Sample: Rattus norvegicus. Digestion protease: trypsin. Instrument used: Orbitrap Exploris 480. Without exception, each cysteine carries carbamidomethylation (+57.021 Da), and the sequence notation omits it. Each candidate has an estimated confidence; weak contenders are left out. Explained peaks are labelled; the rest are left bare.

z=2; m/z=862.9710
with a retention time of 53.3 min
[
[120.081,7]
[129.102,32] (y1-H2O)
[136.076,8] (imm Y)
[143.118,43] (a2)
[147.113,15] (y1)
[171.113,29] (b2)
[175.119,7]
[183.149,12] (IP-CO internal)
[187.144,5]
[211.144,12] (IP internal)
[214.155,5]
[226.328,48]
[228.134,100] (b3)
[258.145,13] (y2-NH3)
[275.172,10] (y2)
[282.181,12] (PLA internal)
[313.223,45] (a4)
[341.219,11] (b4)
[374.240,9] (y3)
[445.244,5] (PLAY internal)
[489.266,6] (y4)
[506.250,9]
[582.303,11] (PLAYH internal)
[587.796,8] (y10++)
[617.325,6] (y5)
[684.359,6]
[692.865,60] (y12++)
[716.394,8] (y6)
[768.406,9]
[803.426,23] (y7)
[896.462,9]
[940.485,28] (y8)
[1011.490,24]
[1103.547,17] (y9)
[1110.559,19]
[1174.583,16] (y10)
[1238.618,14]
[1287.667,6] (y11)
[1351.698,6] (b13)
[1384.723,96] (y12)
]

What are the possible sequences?
#1 VAGIPLAYHSVQDVQK [very high, 99%]

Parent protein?
ADP-ribosylhydrolase ARH3 (Adprs, F7FP45), residues 163 to 178.